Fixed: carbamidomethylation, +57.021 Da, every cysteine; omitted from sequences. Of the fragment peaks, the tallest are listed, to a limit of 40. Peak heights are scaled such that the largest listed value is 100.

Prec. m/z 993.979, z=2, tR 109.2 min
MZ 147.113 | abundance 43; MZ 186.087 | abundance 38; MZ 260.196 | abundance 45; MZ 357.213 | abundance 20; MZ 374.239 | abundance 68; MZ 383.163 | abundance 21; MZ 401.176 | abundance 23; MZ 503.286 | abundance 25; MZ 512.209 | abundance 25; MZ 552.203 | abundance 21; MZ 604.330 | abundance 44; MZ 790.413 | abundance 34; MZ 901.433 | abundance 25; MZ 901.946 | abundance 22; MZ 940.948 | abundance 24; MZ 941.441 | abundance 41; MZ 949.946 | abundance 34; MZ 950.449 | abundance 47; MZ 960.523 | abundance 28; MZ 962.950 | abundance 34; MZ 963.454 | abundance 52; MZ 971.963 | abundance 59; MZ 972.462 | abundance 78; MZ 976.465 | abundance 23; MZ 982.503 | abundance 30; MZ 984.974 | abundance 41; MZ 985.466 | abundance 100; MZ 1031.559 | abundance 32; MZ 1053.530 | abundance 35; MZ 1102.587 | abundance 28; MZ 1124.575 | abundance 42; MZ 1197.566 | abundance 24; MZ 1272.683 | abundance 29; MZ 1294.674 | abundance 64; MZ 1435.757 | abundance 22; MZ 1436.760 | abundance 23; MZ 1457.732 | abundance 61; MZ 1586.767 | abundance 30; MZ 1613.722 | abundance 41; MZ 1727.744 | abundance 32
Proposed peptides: {"ANNTEYGLAAGLWTENLK with a sodium ion in place of a proton (+21.982 Da); the site is not settled": "very likely"}
Fragment ions: p-NH3^2+ = 985.47; y3 = 374.24; y17-NH3^2+ M+1 = 950.45; y2 = 260.20; y5 = 604.33; y1 = 147.11; p-H2O^2+ = 984.97; b15 = 1613.72; b2 = 186.09; y6 = 790.41; y17-NH3^2+ = 949.95; y9 = 1031.56; b16 = 1727.74; y14 = 1586.77; y12 = 1272.68; y10 = 1102.59; y8 = 960.52; y16^2+ = 901.43; y4 = 503.29; b12 = 1197.57; y13 M+1 = 1436.76; b4 = 401.18; y13 = 1435.76; b4-H2O = 383.16; b5 = 552.20; y3-NH3 = 357.21

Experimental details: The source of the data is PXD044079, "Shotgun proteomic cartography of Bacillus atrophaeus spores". The specimen is from Bacillus atrophaeus ATCC 9372. Recorded for this sample: strain: ATCC 9372; material: spores; extract: SDS-PAGE single band, trypsin digest. Proteolysis was carried out with trypsin. Run on Q Exactive HF.